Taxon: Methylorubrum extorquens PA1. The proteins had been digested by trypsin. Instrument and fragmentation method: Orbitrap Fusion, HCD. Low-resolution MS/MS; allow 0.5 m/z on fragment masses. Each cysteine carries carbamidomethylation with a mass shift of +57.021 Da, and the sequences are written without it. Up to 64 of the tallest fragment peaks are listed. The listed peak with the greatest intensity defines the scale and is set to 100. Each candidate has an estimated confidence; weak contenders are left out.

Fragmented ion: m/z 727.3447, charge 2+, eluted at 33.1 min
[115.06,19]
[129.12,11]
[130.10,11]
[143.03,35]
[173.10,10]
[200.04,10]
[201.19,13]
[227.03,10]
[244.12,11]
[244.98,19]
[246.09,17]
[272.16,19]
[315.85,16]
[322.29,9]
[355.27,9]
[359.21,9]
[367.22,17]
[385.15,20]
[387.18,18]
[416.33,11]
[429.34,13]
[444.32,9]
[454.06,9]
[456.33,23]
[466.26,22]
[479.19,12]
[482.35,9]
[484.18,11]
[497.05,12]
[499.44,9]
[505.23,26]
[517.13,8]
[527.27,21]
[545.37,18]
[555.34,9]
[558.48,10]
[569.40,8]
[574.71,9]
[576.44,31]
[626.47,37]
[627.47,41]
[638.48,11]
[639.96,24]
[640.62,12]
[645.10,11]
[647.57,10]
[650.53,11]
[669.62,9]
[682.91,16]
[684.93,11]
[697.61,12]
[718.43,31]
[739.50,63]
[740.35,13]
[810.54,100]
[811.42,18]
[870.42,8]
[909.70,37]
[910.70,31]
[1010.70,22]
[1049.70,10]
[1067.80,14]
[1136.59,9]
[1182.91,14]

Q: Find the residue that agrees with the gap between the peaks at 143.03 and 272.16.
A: The difference is 129.13, which corresponds to glutamate (E), residue mass 129.04.

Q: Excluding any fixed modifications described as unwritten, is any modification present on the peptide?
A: No reportable modification.

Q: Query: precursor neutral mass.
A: Take the m/z, subtract 1.00728, multiply what remains by 2, and you get 1452.675 Da.

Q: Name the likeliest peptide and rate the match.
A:
- AAEDGTVAYAGSDVK	secure

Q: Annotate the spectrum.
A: 505.23 y5, 576.44 y6, 739.50 y7, 810.54 y8, 909.70 y9, 1010.70 y10, 1067.80 y11, 1182.91 y12, 143.03 b2, 272.16 b3, 387.18 b4, 444.32 b5, 545.37 b6, 558.48 y6-H2O, 527.27 b6-H2O, 626.47 b7-H2O, 244.12 a3, 359.21 a4, 416.33 a5, 718.43 prec-H2O++, 740.35 y7 isotope, 811.42 y8 isotope

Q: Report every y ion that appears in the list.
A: y5, y6, y7, y8, y9, y10, y11 and y12.

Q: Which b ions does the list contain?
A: b2, b3, b4, b5 and b6.

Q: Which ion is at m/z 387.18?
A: The annotation at m/z 387.18 is b4, which stands for the first 4 residues (AAED), charge 1+.